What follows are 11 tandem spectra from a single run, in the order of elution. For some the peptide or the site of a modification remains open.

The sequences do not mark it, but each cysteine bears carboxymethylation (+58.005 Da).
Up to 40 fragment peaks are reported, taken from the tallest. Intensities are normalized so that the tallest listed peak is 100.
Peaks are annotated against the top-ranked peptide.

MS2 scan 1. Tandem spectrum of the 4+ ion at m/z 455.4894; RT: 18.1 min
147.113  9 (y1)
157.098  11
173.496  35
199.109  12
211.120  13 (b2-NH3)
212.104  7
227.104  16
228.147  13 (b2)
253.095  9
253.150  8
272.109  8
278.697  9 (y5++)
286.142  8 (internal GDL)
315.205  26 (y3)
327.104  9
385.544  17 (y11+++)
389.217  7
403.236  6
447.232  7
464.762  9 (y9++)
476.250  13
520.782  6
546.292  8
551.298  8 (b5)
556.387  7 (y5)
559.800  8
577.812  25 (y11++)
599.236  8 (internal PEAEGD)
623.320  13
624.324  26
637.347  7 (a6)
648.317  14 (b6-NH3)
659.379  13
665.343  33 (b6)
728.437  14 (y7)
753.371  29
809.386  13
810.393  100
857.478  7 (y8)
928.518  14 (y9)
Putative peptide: ARPEPNPEAEGDLKPAK (confidence 99%)
Formula: C78H127N23O27
Calculated mass: 1817.9272 Da
Error: +0.7 ppm
Cleavages seen: 9 of 16

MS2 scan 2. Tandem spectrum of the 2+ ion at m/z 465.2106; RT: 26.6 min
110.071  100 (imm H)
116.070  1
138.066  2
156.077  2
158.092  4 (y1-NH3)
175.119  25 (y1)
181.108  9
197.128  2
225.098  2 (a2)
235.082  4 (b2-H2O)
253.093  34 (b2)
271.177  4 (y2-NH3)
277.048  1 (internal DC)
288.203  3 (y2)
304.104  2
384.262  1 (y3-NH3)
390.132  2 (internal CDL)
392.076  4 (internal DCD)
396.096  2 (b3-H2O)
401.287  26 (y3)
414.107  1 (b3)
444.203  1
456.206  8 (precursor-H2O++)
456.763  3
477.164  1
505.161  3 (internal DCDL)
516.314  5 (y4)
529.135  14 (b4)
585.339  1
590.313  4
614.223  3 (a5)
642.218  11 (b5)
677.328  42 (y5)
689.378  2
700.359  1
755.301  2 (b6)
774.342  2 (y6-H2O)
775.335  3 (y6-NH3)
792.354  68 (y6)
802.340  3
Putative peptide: HDCDLLR (confidence 99%)
Formula: C37H60N12O14S
Calculated mass: 928.4073 Da
Error: -0.7 ppm
Cleavages seen: 6 of 6

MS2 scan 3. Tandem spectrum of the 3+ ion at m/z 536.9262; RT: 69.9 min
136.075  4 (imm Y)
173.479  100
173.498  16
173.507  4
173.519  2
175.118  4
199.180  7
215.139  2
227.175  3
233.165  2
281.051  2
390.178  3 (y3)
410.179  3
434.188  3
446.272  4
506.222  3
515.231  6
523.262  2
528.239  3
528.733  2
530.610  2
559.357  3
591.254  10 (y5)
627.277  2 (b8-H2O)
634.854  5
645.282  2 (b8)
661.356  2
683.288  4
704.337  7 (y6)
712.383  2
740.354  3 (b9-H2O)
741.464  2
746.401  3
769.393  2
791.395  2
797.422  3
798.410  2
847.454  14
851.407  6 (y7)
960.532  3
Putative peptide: AGAAASESLFISNHAY (confidence 90%)
Formula: C71H105N19O24
Calculated mass: 1607.7580 Da
Error: -0.8 ppm
Cleavages seen: 5 of 15

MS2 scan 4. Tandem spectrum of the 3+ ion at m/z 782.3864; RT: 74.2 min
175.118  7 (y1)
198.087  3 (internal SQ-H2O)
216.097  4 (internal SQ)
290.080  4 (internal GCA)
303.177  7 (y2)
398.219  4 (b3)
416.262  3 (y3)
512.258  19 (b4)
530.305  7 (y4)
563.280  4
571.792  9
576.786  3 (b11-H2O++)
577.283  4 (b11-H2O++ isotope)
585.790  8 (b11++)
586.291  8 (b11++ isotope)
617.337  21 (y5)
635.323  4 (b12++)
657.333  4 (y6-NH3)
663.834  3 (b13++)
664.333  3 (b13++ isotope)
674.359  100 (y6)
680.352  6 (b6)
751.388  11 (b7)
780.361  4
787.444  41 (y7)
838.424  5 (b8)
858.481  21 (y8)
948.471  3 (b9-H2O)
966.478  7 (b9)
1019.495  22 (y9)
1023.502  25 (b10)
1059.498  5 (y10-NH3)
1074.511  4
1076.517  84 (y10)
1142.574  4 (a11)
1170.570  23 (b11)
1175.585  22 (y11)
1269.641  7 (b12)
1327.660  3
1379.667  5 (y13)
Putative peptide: FLHNPAASQGFVGCALGSNIQR (confidence 99%)
Formula: C102H157N31O31S
Calculated mass: 2344.1382 Da
Error: -0.4 ppm
Cleavages seen: 18 of 21

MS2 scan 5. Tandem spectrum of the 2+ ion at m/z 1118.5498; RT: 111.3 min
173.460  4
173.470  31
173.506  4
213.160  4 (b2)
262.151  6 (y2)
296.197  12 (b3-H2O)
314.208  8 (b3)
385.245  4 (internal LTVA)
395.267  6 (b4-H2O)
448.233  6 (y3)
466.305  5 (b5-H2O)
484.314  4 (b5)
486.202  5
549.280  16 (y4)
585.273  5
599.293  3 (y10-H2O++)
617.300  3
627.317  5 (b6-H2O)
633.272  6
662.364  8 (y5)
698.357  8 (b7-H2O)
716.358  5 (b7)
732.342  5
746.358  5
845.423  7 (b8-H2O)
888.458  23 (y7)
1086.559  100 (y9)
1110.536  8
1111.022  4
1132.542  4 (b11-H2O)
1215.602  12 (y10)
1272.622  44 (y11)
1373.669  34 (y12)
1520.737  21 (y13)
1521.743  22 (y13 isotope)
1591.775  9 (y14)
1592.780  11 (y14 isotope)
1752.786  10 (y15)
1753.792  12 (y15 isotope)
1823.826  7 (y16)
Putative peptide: VLTVACAFTGEPTPEITWSR (confidence 99%)
Formula: C100H154N24O32S
Calculated mass: 2235.0882 Da
Error: -1.4 ppm
Cleavages seen: 15 of 19

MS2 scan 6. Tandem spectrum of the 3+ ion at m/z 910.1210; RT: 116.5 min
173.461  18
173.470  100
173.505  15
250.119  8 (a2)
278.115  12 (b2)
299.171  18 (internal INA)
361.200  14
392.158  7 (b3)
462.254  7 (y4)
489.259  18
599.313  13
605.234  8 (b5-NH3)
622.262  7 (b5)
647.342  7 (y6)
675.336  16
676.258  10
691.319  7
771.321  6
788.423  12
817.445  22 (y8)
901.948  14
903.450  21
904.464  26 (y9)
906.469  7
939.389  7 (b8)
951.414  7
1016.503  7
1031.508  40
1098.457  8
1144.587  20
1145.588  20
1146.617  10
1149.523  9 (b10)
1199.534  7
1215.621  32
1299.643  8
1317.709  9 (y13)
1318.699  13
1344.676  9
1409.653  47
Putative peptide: NYNMVTDTPLYVTALQSGINASEVK (confidence 90%)
Formula: C119H190N30O41S
Calculated mass: 2727.3425 Da
Error: -0.5 ppm
Cleavages seen: 10 of 24
Probably co-isolated: MTDQEAIQDLWQWR (2+), giving y2 361.200, y3 489.259, y4 675.336, b6 676.258, y5 788.423, y6 903.450, y7 1031.508, y8 1144.587, y10 1344.676

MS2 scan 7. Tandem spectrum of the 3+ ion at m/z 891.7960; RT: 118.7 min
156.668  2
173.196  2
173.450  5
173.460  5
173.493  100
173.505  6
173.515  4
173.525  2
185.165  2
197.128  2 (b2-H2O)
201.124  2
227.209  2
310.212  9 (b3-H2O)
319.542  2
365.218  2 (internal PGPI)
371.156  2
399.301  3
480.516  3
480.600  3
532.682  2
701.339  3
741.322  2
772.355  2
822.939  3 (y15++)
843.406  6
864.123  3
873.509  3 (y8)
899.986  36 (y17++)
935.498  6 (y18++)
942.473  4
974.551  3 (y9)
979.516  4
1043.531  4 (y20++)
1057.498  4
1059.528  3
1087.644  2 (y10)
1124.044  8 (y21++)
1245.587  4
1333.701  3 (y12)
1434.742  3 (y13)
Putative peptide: LTLVCESAPGPITMDLTGDLEALKK (confidence 90%)
Formula: C116H197N27O40S2
Calculated mass: 2672.3653 Da
Error: +0.3 ppm
Cleavages seen: 10 of 24

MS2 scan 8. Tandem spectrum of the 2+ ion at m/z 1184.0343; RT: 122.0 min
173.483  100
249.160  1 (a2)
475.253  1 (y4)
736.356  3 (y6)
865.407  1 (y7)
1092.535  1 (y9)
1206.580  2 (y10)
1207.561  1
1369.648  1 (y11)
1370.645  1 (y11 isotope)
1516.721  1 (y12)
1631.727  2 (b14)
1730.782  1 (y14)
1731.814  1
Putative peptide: YLCAGAVDFYNNLENFNVDK (confidence 90%)
Formula: C106H151N25O35S
Calculated mass: 2366.0525 Da
Error: +0.6 ppm
Cleavages seen: 8 of 19

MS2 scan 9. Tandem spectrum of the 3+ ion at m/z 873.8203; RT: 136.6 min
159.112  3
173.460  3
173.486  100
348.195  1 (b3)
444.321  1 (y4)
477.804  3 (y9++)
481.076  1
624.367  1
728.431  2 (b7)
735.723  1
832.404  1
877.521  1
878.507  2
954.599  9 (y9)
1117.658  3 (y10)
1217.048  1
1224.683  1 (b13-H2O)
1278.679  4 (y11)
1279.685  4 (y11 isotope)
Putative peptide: IAYPLGLATIGATVCYPVQSVIIAK (confidence 90%)
Formula: C122H199N27O34S
Calculated mass: 2618.4393 Da
Error: -0.1 ppm
Cleavages seen: 6 of 24

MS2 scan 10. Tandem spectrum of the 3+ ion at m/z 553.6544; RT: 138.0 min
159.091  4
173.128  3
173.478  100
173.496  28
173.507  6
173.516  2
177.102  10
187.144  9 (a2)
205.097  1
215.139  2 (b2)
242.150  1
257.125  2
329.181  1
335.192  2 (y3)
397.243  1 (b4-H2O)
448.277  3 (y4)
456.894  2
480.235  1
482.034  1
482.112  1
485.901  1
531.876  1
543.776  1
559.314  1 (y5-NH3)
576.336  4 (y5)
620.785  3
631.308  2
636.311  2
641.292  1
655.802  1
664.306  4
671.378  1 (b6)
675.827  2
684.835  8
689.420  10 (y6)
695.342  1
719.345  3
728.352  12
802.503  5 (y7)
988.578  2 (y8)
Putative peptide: TISIQQWLIQLTSK (confidence 99%)
Formula: C76H127N19O22
Calculated mass: 1657.9403 Da
Error: +0.6 ppm
Cleavages seen: 7 of 13

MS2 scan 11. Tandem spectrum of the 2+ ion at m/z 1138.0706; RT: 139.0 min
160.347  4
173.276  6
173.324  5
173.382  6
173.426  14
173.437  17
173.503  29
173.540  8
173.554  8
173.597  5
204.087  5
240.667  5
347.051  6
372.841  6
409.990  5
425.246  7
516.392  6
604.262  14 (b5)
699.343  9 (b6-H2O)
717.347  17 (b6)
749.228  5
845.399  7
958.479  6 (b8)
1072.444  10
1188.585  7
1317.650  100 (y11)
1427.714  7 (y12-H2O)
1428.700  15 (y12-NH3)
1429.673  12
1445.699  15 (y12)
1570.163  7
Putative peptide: LLCESLLQPGCQLESLWVK (confidence 60%)

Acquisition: The specimen is from Sus scrofa. Experimental condition: material: vocal fold; treatment: native (not decellularized). Protease for the digest: trypsin. For these measurements the instrument was Orbitrap Fusion.